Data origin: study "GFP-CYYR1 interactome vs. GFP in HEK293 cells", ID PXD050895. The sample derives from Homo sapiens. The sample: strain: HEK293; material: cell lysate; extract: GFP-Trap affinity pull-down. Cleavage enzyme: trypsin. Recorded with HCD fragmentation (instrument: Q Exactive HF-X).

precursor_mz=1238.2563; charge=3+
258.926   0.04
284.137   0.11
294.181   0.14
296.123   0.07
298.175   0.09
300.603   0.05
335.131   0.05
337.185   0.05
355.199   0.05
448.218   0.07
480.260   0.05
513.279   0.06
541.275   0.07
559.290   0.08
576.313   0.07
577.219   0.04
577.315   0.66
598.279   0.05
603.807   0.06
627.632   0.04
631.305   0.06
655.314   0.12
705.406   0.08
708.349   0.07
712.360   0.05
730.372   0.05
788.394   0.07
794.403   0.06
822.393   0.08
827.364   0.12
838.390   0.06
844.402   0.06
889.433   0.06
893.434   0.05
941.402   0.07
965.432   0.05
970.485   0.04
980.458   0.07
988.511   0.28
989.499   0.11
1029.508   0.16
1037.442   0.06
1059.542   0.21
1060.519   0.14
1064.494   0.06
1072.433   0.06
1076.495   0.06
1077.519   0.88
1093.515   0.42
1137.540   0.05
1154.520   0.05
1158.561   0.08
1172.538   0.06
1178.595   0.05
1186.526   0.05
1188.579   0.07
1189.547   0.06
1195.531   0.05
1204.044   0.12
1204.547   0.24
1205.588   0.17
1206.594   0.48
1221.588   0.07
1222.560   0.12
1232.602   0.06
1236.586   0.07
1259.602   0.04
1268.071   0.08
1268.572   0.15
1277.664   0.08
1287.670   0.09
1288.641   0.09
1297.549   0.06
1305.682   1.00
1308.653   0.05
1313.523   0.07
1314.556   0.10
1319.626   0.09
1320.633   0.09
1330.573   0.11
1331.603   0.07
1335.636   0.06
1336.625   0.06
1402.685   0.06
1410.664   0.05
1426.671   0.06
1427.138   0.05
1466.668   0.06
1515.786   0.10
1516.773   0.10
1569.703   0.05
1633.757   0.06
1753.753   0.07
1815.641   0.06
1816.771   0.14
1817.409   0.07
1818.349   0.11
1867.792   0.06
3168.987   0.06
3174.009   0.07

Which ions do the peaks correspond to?
294.181 y2; 480.260 y3; 577.315 y4; 708.349 y5; 822.393 y6; 893.434 y7; 980.458 y8; 1093.515 y9; 1222.560 y10; 1335.636 y11; 1466.668 y12; 1753.753 y15; 1867.792 y16; 1204.547 y21++; 576.313 b5; 337.185 b6++; 788.394 b7; 889.433 b8; 988.511 b9; 1059.542 b10; 1206.594 b11; 603.807 b11++; 1305.682 b12; 1189.547 b22++; 1410.664 b26++; 1076.495 y9-NH3; 1195.531 y21-H2O++; 559.290 b5-NH3; 970.485 b9-H2O; 1287.670 b12-H2O; 1288.641 b12-NH3; 284.137 internal-PW; 298.175 internal-PIS; 355.199 internal-PISG; 448.218 internal-IGYN; 541.275 internal-PISGW; 631.305 internal-PDTVAF; 655.314 internal-PISGWN

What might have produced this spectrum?
KIGYNPDTVAFVPISGWNGDN[+0.9840]MLEP[+15.9949]SANMPWFK
Confidence: 85%
Alternative assignments: KIGYNPDTVAFVPISGWNGDN[+0.9840]M[+15.9949]LEPSANMPWFK (5%)

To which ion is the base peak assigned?
Identity of m/z 1305.682: b12 - the first 12 residues (KIGYNPDTVAFV), charge 1+.